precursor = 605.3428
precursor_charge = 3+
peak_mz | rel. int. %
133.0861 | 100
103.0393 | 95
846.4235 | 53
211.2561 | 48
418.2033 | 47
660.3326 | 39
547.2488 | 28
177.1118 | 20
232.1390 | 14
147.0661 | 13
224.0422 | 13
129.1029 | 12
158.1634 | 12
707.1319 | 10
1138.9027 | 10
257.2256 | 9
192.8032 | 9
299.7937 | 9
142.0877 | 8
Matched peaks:
232.1390: y2
418.2033: y4
547.2488: y5
660.3326: y6
846.4235: y8
Sequences that fit:
  QQKPFLLISVIEGEGR 0.90
Modifications: none; Molecular formula: C82H136N22O24; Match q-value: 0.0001; Protein's organism: Bacillus subtilis; Precursor neutral mass: 1813.007 Da; Order not fixed by the main ion series: Q1-I8, S9-V10, G13-E14, G15-R16

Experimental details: The sample is from Bacillus subtilis subsp. subtilis str. 168. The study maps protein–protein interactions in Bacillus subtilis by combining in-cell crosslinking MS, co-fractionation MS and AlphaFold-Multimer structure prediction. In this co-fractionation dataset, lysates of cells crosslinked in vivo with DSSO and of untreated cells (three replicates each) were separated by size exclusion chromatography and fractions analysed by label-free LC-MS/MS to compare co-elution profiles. Sample details: strain: 168. Digest: trypsin. Which instrument? Q Exactive.